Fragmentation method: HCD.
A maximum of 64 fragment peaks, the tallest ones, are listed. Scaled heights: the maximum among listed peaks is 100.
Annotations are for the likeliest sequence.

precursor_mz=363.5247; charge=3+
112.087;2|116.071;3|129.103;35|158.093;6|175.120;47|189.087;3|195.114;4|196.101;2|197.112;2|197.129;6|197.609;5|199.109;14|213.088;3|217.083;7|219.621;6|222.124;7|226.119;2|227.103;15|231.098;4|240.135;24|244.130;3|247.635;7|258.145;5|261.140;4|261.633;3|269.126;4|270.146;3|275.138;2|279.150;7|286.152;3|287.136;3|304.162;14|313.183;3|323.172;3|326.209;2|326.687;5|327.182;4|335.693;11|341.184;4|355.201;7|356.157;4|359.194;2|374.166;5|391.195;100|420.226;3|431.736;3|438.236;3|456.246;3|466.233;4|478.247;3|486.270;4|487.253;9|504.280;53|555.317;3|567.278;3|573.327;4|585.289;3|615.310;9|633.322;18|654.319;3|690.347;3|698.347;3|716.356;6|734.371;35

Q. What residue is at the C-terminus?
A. R, arginine.

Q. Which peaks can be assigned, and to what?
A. y1+ (175.120) | y2+ (304.162) | y3+ (391.195) | y3++ (196.101) | y4+ (504.280) | y5+ (633.322) | y6+ (734.371) | y7++ (431.736) | b2+ (227.103) | b3+ (355.201) | b4+ (456.246) | b5+ (585.289) | y1-NH3+ (158.093) | y2-H2O+ (286.152) | y2-NH3+ (287.136) | y3-NH3+ (374.166) | y4-H2O+ (486.270) | y4-NH3+ (487.253) | y4-NH3++ (244.130) | y5-H2O+ (615.310) | y6-H2O+ (716.356) | b4-H2O+ (438.236) | b4-H2O++ (219.621) | b5-H2O+ (567.278) | a2+ (199.109) | int. SE-CO (189.087) | int. TE-H2O (213.088) | int. SE (217.083) | int. TE (231.098) | int. EK-H2O (240.135) | int. EK (258.145) | int. EKT-H2O (341.184) | int. EKT (359.194) | immonium R-NH3 (112.087)

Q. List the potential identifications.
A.
1. PEKTELSER, probability 99%

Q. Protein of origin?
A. Peptidylprolyl isomerase domain and WD repeat-containing protein 1 (PPWD1, Q96BP3), residues 22 to 30.

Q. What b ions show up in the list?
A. b2, b3, b4 and b5.